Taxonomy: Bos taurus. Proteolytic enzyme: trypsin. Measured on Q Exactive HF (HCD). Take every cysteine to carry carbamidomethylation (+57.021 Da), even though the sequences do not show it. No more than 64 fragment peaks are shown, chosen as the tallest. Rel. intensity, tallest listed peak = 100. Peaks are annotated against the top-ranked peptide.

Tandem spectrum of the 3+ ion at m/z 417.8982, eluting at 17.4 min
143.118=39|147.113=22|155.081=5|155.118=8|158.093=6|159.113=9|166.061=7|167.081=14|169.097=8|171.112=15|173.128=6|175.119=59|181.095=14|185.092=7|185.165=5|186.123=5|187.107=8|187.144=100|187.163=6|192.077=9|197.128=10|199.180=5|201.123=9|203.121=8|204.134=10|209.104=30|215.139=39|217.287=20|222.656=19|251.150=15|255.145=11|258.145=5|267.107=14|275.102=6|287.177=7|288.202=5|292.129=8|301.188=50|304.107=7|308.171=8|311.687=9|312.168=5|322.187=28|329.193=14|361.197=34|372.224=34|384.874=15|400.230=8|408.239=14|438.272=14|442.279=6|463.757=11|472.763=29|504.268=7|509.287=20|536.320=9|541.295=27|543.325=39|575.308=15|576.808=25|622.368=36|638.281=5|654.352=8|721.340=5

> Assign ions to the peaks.
143.118 a(2)
158.093 y(1)-NH3
171.112 b(2)
175.119 y(1)
222.656 y(3)²⁺
287.177 y(4)²⁺
308.171 b(3)
361.197 y(8)³⁺
384.874 y(9)³⁺
408.239 y(6)²⁺
463.757 y(7)-H2O²⁺
472.763 y(7)²⁺
541.295 y(8)²⁺
576.808 y(9)²⁺

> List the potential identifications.
* VAHQ(+0.98)LEELRR [confident, 99%]